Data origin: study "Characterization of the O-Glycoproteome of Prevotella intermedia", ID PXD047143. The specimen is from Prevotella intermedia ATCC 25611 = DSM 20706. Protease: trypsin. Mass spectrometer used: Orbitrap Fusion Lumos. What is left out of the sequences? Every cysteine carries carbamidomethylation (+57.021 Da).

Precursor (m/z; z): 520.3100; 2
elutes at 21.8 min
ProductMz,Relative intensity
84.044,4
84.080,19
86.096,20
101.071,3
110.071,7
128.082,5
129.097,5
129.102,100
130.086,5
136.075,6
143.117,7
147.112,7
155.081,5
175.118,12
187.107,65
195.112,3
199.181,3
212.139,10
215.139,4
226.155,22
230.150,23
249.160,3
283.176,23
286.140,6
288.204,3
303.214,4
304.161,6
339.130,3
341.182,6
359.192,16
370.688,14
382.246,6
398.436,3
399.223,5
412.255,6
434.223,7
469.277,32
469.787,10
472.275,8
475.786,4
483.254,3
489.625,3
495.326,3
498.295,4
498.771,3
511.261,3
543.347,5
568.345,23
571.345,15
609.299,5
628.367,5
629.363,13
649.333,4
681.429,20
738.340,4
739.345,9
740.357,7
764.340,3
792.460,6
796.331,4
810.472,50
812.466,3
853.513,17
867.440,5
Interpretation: TKELVGPKPA
P(correct): 0.99
PTMs: none; Chemical formula: C47H82N12O14; Backbone bonds with an ion: 8 of 9; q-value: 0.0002; Precursor neutral mass: 1038.605 Da; Order taken from the database: P7-K8
Marked peaks:
  187.11 y2
  412.26 y4
  469.28 y5
  568.35 y6
  681.43 y7
  810.47 y8
  469.79 y9++
  230.15 b2
  359.19 b3
  472.28 b4
  571.35 b5
  628.37 b6
  853.51 b8
  475.79 b9++
  792.46 y8-H2O
  212.14 b2-H2O
  341.18 b3-H2O
  543.35 a5
  155.08 internal GP
  226.16 internal PK
  283.18 internal GPK
  382.25 internal VGPK
  399.22 internal ELVG
  84.04 immonium E-H2O
  84.08 immonium K-NH3
  86.10 immonium L/I